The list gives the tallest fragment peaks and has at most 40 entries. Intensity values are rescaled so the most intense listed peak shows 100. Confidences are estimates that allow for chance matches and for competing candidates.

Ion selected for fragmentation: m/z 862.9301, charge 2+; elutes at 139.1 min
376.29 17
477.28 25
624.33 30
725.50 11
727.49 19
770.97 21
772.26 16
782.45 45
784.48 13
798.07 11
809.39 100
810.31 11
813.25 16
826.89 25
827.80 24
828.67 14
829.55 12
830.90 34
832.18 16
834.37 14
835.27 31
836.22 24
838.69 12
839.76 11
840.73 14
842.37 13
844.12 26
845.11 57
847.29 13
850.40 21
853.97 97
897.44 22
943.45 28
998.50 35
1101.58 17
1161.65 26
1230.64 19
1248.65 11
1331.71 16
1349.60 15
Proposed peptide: ALYSEYTDGTFTK[TMT6plex] [0.99]
Elemental formula: C76[13C]4H118N15[15N]O26 | Calculated monoisotopic mass: 1723.8508 Da | Precursor error: -3.0 ppm | Intensity explained: 41%
Fragment annotation: 376.29 (y1), 477.28 (y2), 624.33 (y3), 725.50 (y4), 770.97 (y11^2), 782.45 (y5), 853.97 (precursor-H2O^2), 897.44 (y6), 943.45 (b8), 998.50 (y7), 1101.58 (b10), 1161.65 (y8), 1248.65 (b11), 1349.60 (b12)

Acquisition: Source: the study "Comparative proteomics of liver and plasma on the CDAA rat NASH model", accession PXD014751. The sample originates from Rattus norvegicus. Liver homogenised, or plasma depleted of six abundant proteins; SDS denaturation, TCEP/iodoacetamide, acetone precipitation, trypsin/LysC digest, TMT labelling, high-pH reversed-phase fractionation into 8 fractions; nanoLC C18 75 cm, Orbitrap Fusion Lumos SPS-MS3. Conditions of this sample: strain: Han Wistar (RjHan:WI); time: 12 weeks on diet; diet: CDAA and CSAA animals mixed in one TMT plex. The protease here was trypsin. Spectra were recorded on Orbitrap Fusion Lumos using CID fragmentation. Fragments were measured at unit resolution, so match them within 0.5 m/z.